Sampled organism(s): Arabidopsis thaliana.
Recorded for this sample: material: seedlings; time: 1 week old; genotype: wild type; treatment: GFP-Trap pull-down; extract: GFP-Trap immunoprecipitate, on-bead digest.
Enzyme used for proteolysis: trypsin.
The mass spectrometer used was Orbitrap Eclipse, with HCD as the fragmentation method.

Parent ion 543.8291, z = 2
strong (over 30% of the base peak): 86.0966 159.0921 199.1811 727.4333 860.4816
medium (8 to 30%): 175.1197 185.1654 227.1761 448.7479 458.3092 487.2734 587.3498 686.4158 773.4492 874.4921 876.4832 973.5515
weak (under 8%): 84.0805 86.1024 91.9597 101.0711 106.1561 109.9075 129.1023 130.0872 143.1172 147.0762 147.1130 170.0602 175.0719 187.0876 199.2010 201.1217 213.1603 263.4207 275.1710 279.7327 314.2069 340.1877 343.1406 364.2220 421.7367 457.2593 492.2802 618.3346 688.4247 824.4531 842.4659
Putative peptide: LLSSVEALVR
Match confidence: 99%
Not ruled out: none in contention
Mods: none
Calculated mass: 1085.6445 Da
Precursor mass error: -0.7 ppm
Explained intensity: 62%
Backbone bonds with an ion: 7 of 9
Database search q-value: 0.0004
Precursor neutral mass: 1085.644 Da
Order not shown by the fragments: A7-V9
Interpreted peaks:
86.0966 L/I immonium
147.0762 internal-SS-28
175.0719 internal-SS
175.1197 y1
185.1654 internal-LV-28
199.1811 a2
201.1217 internal-LS
213.1603 internal-LV
227.1761 b2
314.2069 b3
421.7367 y8-18^2
458.3092 y4
587.3498 y5
686.4158 y6
773.4492 y7
842.4659 y8-18
860.4816 y8
973.5515 y9